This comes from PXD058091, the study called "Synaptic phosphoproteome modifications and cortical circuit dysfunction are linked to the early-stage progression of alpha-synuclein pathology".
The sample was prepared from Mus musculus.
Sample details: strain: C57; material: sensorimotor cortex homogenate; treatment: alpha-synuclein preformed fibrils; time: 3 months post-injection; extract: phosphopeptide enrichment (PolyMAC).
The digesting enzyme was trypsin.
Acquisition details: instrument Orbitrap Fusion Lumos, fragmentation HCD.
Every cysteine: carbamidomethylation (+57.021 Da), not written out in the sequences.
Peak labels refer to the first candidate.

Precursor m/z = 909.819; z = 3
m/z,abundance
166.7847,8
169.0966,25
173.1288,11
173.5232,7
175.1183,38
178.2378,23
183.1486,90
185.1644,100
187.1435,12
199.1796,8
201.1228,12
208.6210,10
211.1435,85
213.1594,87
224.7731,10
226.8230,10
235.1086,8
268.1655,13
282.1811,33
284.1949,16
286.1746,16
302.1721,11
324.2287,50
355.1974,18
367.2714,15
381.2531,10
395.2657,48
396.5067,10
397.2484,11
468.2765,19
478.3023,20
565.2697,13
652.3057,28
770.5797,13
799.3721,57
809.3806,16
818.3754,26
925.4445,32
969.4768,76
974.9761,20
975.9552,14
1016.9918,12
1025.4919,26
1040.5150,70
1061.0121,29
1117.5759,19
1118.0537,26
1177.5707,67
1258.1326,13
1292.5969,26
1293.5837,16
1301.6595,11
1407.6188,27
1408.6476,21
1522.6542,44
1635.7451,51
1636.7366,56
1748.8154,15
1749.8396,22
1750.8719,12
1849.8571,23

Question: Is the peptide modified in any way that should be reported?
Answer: None to report.

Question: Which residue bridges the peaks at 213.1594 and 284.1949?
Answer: The difference is 71.0355, which corresponds to alanine (A), residue mass 71.0371.

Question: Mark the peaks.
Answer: y1 +R 175.1183 | y4 +FQD 565.2697 | y5 +S 652.3057 | y6 +F 799.3721 | y8 +GI 969.4768 | y9 +A 1040.5150 | y10 +H 1177.5707 | y11 +D 1292.5969 | y12 +D 1407.6188 | y13 +D 1522.6542 | y14 +L 1635.7451 | y14^2+ 818.3754 | y15 +I 1748.8154 | y16 +T 1849.8571 | y16^2+ 925.4445 | y17^2+ +V 974.9761 | y18^2+ +T 1025.4919 | y19^2+ +A 1061.0121 | y20^2+ +L 1117.5759 | y23^2+ +APL 1258.1326 | b2 +LV 213.1594 | b3 +A 284.1949 | b4 +P 381.2531 | y14-18^2+ 809.3806 | y18-17^2+ 1016.9918 | a2 185.1644 | AP internal 169.0966 | TV-28 internal 173.1288 | PL-28 internal 183.1486 | TV internal 201.1228 | PL internal 211.1435 | FS internal 235.1086 | VAP internal 268.1655 | APL internal 282.1811 | LAT internal 286.1746 | TVT internal 302.1721 | PLL internal 324.2287 | APLL internal 395.2657 | y14 13C 1636.7366

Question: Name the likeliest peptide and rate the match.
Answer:
1. LVAPLLATVTILDDDHAGIFSFQDR | confident

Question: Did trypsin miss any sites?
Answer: It has none.

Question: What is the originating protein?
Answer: Sodium/calcium exchanger 2 (Slc8a2, Q8K596), residues 506 to 530; number of other genes with the same peptide: 1.

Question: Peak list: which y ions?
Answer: y1, y4, y5, y6, y8, y9, y10, y11, y12, y13, y14, y15, y16, y17, y18, y19, y20 and y23.

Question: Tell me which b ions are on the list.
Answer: b2, b3 and b4.